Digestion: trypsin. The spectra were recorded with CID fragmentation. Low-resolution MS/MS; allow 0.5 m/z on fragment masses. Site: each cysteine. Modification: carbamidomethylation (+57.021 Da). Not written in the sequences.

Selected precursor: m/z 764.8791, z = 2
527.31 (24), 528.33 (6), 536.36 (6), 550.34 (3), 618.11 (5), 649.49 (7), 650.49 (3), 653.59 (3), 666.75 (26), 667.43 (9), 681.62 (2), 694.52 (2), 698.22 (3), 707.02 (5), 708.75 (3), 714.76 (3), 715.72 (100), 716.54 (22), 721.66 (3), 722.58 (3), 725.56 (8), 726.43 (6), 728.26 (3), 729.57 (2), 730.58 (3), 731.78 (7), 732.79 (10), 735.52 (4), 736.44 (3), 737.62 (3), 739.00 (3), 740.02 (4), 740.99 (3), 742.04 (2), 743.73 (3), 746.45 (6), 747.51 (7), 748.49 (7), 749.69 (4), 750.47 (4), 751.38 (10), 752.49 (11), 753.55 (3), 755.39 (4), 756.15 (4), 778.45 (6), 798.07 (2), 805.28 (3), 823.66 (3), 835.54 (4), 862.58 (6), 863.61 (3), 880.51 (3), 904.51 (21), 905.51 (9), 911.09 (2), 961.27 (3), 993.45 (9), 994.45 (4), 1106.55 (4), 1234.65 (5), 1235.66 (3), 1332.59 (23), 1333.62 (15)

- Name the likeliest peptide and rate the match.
  1) VPPELLEGS[Phospho]PPWK	99%

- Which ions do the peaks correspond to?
  527.31,y_4
528.33,y_4 isotope
536.36,b_5
649.49,b_6
650.49,b_6 isotope
666.75,y_11^2+ or y_12-H3PO4^2+
715.72,prec-H3PO4^2+
750.47,a_7
751.38,y_6
778.45,b_7
835.54,b_8
904.51,b_9-H3PO4
905.51,b_9-H3PO4 isotope
993.45,y_8
994.45,y_8 isotope
1106.55,y_9
1234.65,y_11-H3PO4
1332.59,y_11
1333.62,y_11 isotope